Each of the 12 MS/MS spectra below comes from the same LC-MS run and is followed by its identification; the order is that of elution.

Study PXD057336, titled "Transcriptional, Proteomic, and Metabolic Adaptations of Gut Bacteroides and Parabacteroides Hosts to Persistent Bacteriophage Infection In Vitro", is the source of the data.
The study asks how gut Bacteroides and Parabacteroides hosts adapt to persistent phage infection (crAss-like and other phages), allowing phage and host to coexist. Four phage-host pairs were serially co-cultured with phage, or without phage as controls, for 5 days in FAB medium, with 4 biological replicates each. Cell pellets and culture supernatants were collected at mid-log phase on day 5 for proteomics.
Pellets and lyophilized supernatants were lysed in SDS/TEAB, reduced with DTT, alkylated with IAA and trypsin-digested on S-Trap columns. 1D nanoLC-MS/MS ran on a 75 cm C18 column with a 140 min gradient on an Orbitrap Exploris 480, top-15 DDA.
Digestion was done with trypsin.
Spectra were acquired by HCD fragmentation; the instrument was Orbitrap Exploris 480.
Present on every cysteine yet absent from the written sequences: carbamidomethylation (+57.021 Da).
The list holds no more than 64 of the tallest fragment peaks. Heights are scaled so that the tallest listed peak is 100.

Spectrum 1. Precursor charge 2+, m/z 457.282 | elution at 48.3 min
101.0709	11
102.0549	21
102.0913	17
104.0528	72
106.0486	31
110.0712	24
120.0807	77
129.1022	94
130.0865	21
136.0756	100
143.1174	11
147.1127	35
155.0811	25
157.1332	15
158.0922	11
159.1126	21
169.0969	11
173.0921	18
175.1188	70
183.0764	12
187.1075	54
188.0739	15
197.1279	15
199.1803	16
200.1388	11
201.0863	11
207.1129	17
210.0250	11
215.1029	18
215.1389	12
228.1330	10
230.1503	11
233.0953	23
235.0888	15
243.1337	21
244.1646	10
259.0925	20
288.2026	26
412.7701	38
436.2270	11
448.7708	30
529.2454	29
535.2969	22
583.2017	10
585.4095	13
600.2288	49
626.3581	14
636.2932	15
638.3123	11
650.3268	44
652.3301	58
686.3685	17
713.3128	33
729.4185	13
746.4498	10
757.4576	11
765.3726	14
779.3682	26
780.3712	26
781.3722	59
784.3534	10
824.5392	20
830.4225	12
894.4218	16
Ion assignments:
* 175.1188 = y1
* 288.2026 = y2
* 585.4095 = y5
* 757.4576 = y7
* 626.3581 = b6
* 158.0922 = y1-NH3
* 448.7708 = precursor-NH3^2
Peptide matches:
1. RGDLIALR (probable)
Modifications: none
Probable second peptide in the scan: MEDVNFR/2 at m/z 455.71, with y3 436.2270, y4 535.2969, y5 650.3268, y6 779.3682

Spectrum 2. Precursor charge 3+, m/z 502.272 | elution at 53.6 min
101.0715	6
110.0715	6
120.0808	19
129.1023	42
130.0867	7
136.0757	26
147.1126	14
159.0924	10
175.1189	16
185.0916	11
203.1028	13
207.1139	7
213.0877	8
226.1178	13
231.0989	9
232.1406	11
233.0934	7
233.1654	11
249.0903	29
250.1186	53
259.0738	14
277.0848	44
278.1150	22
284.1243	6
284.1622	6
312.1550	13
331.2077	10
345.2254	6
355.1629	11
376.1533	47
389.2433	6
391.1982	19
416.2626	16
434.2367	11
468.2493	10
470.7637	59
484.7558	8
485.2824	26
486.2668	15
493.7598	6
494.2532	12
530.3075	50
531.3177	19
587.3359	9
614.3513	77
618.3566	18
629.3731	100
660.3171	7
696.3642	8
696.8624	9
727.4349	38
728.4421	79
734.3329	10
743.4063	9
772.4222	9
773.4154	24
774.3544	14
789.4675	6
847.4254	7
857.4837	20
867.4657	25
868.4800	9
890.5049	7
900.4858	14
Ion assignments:
* 147.1126 = y1
* 389.2433 = y3
* 531.3177 = y5
* 618.3566 = y6
* 696.3642 = y12^2
* 660.3171 = b5
* 774.3544 = b6
* 129.1023 = y1-H2O
* 130.0867 = y1-NH3
* 233.1654 = a2
* 110.0715 = imm H
* 120.0808 = imm F
* 696.8624 = y12^2 iso1
Peptide matches:
1. LFDHFNISAANKK (probable)
Modifications: none
Probable second peptide in the scan: M(ox)EVVNALGR/2 at m/z 502.76, with y1 175.1189, y2 232.1406, b2 277.0848, y3 345.2254, b3 376.1533, y4 416.2626, y5 530.3075, y6 629.3731, y7 728.4421, y8 857.4837

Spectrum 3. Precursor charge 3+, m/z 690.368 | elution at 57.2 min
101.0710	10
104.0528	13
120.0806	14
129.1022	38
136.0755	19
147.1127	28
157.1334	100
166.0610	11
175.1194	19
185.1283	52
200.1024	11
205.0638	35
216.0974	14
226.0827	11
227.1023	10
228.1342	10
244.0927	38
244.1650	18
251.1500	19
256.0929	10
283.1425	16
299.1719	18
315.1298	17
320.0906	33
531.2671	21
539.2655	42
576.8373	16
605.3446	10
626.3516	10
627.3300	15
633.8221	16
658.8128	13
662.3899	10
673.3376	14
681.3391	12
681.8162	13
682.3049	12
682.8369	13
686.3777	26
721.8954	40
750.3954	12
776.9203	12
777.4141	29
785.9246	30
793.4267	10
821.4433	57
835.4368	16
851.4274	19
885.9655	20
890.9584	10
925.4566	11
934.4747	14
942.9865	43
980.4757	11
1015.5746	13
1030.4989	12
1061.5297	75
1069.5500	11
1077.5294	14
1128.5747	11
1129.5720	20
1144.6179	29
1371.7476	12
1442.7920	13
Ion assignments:
* 147.1127 = y1
* 1015.5746 = y9
* 1144.6179 = y10
* 1371.7476 = y12
* 686.3777 = y12^2
* 1442.7920 = y13
* 721.8954 = y13^2
* 785.9246 = y14^2
* 821.4433 = y15^2
* 885.9655 = y16^2
* 942.9865 = y17^2
* 185.1283 = b2
* 299.1719 = b3
* 129.1022 = y1-H2O
* 776.9203 = y14-H2O^2
* 777.4141 = y14-NH3^2
* 934.4747 = y17-NH3^2
* 157.1334 = a2
* 200.1024 = AQ internal
* 216.0974 = NE-CO internal
* 226.0827 = NE-H2O internal
* 228.1342 = LN internal
* 244.0927 = NE internal
* 315.1298 = NEA internal
* 101.0710 = imm Q
Peptide matches:
1. ALNEAQANIEEQEKLGAIK (confident)
Modifications: none

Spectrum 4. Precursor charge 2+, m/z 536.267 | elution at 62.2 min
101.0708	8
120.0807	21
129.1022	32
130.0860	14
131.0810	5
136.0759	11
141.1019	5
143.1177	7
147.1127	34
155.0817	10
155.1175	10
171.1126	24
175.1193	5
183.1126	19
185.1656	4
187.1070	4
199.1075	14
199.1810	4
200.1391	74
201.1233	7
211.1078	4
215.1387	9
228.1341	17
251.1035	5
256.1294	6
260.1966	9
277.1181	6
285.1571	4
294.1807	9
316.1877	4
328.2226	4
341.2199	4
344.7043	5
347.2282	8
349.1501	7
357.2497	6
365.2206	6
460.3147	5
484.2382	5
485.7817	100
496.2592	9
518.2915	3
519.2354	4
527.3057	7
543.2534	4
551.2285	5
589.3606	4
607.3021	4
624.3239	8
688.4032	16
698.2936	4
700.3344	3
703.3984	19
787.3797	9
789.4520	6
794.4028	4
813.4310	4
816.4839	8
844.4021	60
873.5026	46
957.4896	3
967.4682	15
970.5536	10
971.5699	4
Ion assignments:
* 147.1127 = y1
* 294.1807 = y2
* 365.2206 = y3
* 496.2592 = y4
* 624.3239 = y5
* 787.3797 = y6
* 844.4021 = y7
* 957.4896 = y8
* 228.1341 = b2
* 285.1571 = b3
* 129.1022 = y1-H2O
* 130.0860 = y1-NH3
* 211.1078 = b2-NH3
* 200.1391 = a2
* 349.1501 = GYQ internal
* 101.0708 = imm Q
* 120.0807 = imm F
* 136.0759 = imm Y
Peptide matches:
1. NLGYQMAFK (confident)
Modifications: none
Probable second peptide in the scan: TPGLNELSIK/2 at m/z 536.31, with b2 199.1075, b3 256.1294, y2 260.1966, y3 347.2282, y4 460.3147, y6 703.3984, y7 816.4839, y8 873.5026, y9 970.5536

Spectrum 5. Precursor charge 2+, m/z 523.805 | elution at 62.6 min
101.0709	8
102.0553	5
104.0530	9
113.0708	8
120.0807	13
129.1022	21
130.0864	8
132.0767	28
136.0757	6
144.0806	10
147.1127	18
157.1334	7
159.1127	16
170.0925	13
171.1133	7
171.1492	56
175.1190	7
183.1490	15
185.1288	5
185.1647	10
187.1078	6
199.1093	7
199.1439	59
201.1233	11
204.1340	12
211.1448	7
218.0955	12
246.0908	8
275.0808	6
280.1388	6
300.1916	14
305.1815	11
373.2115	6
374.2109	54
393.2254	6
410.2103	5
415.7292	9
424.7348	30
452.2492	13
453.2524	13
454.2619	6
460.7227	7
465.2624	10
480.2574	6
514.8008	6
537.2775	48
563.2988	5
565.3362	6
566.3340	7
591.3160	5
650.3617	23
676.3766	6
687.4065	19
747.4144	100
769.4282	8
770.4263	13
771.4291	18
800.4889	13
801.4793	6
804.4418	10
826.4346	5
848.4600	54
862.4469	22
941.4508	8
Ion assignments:
* 175.1190 = y1
* 480.2574 = y4
* 537.2775 = y5
* 650.3617 = y6
* 747.4144 = y7
* 374.2109 = y7^2
* 848.4600 = y8
* 424.7348 = y8^2
* 199.1439 = b2
* 300.1916 = b3
* 415.7292 = y8-H2O^2
* 465.2624 = y9-H2O^2
* 171.1492 = a2
* 514.8008 = precursor-H2O^2
* 171.1133 = IG internal
* 183.1490 = PI-CO internal
* 199.1093 = TP internal
* 201.1233 = VT internal
* 211.1448 = PI internal
* 120.0807 = imm F
Peptide matches:
1. VVTPIGFSAR (confident)
Modifications: none | Organism: Bacteroides intestinalis
Probable second peptide in the scan: NCGFIFTGK/2 at m/z 522.25, with y1 147.1127, y2 204.1340, b2 275.0808, y3 305.1815, y4 452.2492, y5 565.3362, y7 769.4282

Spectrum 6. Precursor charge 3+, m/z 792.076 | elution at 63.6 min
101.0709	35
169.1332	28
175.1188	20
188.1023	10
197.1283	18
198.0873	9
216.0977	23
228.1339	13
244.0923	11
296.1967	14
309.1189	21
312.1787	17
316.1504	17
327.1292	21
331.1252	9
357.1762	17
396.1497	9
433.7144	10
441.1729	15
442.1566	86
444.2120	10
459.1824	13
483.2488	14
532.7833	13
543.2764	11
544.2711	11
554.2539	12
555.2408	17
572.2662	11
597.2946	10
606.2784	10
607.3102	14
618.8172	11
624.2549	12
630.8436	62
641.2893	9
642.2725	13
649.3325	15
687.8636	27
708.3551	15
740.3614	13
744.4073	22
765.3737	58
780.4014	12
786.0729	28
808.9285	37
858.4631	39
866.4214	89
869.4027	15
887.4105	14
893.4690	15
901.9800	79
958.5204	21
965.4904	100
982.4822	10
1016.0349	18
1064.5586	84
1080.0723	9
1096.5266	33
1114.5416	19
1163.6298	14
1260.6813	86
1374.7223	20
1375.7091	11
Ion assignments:
* 175.1188 = y1
* 312.1787 = y2
* 607.3102 = y5
* 708.3551 = y6
* 765.3737 = y7
* 866.4214 = y8
* 433.7144 = y8^2
* 965.4904 = y9
* 483.2488 = y9^2
* 1064.5586 = y10
* 532.7833 = y10^2
* 1163.6298 = y11
* 1260.6813 = y12
* 630.8436 = y12^2
* 1374.7223 = y13
* 687.8636 = y13^2
* 744.4073 = y14^2
* 808.9285 = y15^2
* 858.4631 = y16^2
* 901.9800 = y17^2
* 958.5204 = y18^2
* 1016.0349 = y19^2
* 1080.0723 = y20^2
* 216.0977 = b2
* 459.1824 = b4
* 572.2662 = b5
* 887.4105 = b8
* 1114.5416 = b10
* 893.4690 = y17-NH3^2
* 198.0873 = b2-H2O
* 327.1292 = b3-NH3
* 441.1729 = b4-H2O
* 442.1566 = b4-NH3
* 554.2539 = b5-H2O
* 555.2408 = b5-NH3
* 641.2893 = b6-H2O
* 642.2725 = b6-NH3
* 740.3614 = b7-H2O
* 869.4027 = b8-H2O
* 982.4822 = b9-H2O
* 1096.5266 = b10-H2O
* 101.0709 = a1
* 188.1023 = a2
* 544.2711 = a5
* 786.0729 = precursor-H2O^3
* 169.1332 = PV-CO internal
* 197.1283 = PV internal
* 228.1339 = LN internal
* 244.0923 = QD internal
* 296.1967 = PVV internal
* 316.1504 = DLS internal
* 331.1252 = SQD internal
* 357.1762 = QDL internal
* 444.2120 = SQDL internal
Peptide matches:
1. QSQDLSVELNPVVVTGTGTHHR (confident)
Modifications: none

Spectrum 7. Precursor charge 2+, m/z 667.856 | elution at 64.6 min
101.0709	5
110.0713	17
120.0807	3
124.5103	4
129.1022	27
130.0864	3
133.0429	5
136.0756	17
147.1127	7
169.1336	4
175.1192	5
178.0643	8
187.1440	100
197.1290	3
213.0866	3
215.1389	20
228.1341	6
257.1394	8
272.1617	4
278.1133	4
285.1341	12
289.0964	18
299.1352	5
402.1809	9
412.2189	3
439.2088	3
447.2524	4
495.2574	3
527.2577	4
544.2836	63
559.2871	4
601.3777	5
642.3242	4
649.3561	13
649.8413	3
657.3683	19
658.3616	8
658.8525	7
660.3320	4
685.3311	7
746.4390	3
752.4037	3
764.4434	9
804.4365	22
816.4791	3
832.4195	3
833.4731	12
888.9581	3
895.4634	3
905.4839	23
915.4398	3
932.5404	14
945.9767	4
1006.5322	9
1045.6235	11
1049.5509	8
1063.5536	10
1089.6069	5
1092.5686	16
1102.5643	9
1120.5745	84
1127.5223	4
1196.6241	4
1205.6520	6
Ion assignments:
* 175.1192 = y1
* 544.2836 = y5
* 657.3683 = y6
* 804.4365 = y7
* 905.4839 = y8
* 1006.5322 = y9
* 1063.5536 = y10
* 1120.5745 = y11
* 215.1389 = b2
* 272.1617 = b3
* 527.2577 = y5-NH3
* 495.2574 = y9-NH3^2
* 1102.5643 = y11-H2O
* 197.1290 = b2-H2O
* 412.2189 = b5-H2O
* 660.3320 = b7-H2O
* 187.1440 = a2
* 658.8525 = precursor-H2O^2
* 228.1341 = IGG internal
* 120.0807 = imm F
Peptide matches:
1. TIGGTTFLPGTNR (confident)
Modifications: none
Probable second peptide in the scan: HFTIADPLYEK/2 at m/z 667.35, with y1 147.1127, b2 285.1341, y5 649.3561, b6 685.3311, b8 895.4634, y9 1049.5509, y10 1196.6241

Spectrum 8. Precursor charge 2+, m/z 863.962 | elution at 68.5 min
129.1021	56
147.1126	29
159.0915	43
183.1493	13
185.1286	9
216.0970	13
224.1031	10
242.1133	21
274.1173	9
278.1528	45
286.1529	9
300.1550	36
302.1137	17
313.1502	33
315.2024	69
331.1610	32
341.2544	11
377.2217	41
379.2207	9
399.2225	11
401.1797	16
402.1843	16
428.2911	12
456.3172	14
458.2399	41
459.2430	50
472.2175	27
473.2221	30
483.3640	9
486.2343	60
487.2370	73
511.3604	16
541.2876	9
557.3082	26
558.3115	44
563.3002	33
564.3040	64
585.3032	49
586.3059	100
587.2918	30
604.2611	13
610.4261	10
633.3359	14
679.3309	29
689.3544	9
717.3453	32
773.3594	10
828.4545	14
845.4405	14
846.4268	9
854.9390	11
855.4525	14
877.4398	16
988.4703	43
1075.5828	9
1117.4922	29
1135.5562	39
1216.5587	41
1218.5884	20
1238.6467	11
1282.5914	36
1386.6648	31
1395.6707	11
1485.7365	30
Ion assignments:
* 773.3594 = y6
* 1117.4922 = y9
* 1216.5587 = y10
* 1386.6648 = y12
* 1485.7365 = y13
* 341.2544 = b3
* 511.3604 = b5
* 610.4261 = b6
* 472.2175 = y4-H2O
* 483.3640 = a5
* 855.4525 = precursor-NH3^2
* 159.0915 = imm W
Peptide matches:
1. KIVGIVETNWPDEAR (probable)
Modifications: none
Probable second peptide in the scan: GTTAIM(ox)FCNTANLPAK/2 at m/z 863.42, with y1 147.1126, y3 315.2024, b4 331.1610, y8 828.4545, y10 1135.5562, y11 1282.5914, y12 1395.6707

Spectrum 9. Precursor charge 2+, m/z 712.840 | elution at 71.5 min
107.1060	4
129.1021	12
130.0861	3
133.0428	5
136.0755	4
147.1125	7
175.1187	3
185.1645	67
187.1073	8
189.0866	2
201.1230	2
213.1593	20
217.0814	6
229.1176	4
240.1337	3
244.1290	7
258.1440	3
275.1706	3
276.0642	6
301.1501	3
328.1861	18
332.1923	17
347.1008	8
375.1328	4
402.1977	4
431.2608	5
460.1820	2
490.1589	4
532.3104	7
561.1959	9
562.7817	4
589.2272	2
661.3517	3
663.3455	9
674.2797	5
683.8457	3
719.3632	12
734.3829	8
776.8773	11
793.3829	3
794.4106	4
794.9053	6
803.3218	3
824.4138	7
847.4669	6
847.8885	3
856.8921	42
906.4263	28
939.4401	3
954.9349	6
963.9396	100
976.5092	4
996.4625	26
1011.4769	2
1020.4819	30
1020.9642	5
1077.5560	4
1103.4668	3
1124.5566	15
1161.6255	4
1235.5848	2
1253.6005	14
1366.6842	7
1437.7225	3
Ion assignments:
* 175.1187 = y1
* 663.3455 = y5
* 734.3829 = y6
* 847.4669 = y7
* 976.5092 = y8
* 1077.5560 = y9
* 217.0814 = b2
* 189.0866 = a2
* 136.0755 = imm Y
Peptide matches:
1. SEMTELAPDYIR (probable)
Modifications: none
Probable second peptide in the scan: VLDVCDALEKGDYETVGQK/3 at m/z 713.68, with y1 147.1125, b2 213.1593, y2 275.1706, b3 328.1861, y3 332.1923, y4 431.2608, y5 532.3104, y6 661.3517, y7 824.4138, y8 939.4401, y9 996.4625, y10 1124.5566, y11 1253.6005, y12 1366.6842, y13 1437.7225

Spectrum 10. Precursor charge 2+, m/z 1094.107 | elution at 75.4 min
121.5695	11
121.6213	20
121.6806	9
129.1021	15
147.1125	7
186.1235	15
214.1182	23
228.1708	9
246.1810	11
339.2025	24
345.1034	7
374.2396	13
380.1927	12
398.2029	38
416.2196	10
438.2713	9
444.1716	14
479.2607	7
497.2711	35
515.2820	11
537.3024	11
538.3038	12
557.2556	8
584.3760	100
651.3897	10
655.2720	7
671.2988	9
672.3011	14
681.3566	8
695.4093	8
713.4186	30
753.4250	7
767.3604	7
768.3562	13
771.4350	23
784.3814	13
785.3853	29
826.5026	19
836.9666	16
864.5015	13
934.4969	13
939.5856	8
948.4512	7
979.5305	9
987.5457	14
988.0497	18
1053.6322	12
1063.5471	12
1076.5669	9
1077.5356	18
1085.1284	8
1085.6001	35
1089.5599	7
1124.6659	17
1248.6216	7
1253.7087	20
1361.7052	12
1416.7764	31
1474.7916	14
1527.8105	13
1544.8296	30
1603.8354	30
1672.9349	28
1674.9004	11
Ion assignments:
* 147.1125 = y1
* 246.1810 = y2
* 374.2396 = y3
* 584.3760 = y5
* 713.4186 = y6
* 826.5026 = y7
* 939.5856 = y8
* 1053.6322 = y9
* 1124.6659 = y10
* 1253.7087 = y11
* 1416.7764 = y12
* 1544.8296 = y13
* 1672.9349 = y14
* 836.9666 = y14^2
* 987.5457 = y17^2
* 214.1182 = b2
* 515.2820 = b5
* 771.4350 = b7
* 934.4969 = b8
* 1063.5471 = b9
* 1248.6216 = b11
* 1361.7052 = b12
* 681.3566 = b12^2
* 1474.7916 = b13
* 1603.8354 = b14
* 129.1021 = y1-H2O
* 228.1708 = y2-H2O
* 695.4093 = y6-H2O
* 1527.8105 = y13-NH3
* 398.2029 = b4-H2O
* 497.2711 = b5-H2O
* 753.4250 = b7-H2O
* 186.1235 = a2
* 1085.6001 = precursor-NH3^2
* 339.2025 = PLQ internal
* 438.2713 = PLQV internal
* 988.0497 = y17^2 iso1
Peptide matches:
1. NVTTVKQYEANIIEPLQVK (confident)
Modifications: none

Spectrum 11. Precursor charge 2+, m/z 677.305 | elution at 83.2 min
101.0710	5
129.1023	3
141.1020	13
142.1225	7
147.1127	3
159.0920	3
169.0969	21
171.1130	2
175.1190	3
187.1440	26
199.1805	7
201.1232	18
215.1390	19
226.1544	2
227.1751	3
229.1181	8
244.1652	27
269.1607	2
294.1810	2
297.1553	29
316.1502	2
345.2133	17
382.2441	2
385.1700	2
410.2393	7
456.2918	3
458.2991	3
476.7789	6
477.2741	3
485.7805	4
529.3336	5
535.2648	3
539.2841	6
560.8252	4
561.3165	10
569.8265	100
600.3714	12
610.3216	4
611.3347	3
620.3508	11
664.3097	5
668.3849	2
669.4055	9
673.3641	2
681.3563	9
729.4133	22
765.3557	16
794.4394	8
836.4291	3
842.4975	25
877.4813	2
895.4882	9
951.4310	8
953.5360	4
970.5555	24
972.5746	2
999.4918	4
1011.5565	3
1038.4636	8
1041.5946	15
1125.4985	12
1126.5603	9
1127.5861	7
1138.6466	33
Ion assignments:
* 175.1190 = y1
* 535.2648 = y4
* 664.3097 = y5
* 765.3557 = y6
* 951.4310 = y7
* 1038.4636 = y8
* 1125.4985 = y9
* 229.1181 = b2
* 316.1502 = b3
* 385.1700 = b4-H2O
* 201.1232 = a2
* 159.0920 = imm W
Peptide matches:
1. DLSSWTECLSR (probable)
Modifications: only the fixed ones
Probable second peptide in the scan: ITPAQLEAAITPK/2 at m/z 676.89, with y1 147.1127, b2 215.1390, y2 244.1652, y3 345.2133, y4 458.2991, y5 529.3336, y6 600.3714, y7 729.4133, y8 842.4975, b9 895.4882, y9 970.5555, y10 1041.5946, y11 1138.6466

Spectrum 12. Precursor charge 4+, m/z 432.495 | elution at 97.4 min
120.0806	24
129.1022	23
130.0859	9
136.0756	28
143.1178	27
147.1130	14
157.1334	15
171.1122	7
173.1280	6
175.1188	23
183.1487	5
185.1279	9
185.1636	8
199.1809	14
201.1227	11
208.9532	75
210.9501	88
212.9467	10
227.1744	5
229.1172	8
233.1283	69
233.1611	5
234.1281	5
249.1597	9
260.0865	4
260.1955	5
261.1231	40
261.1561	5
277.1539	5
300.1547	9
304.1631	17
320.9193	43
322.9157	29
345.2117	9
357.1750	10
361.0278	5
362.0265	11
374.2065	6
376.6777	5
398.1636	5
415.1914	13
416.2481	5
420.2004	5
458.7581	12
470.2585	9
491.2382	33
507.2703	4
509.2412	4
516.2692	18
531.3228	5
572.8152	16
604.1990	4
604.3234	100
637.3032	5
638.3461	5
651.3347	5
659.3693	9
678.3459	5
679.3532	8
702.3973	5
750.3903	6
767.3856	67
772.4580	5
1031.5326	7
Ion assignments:
* 147.1130 = y1
* 345.2117 = y3
* 416.2481 = y4
* 659.3693 = y6
* 772.4580 = y7
* 458.7581 = y9^2
* 1031.5326 = y10
* 516.2692 = y10^2
* 572.8152 = y11^2
* 171.1122 = b2
* 470.2585 = b5
* 129.1022 = y1-H2O
* 130.0859 = y1-NH3
* 507.2703 = y10-H2O^2
* 143.1178 = a2
Peptide matches:
1. GIIDAILDGSIDKAPTK (probable)
Modifications: none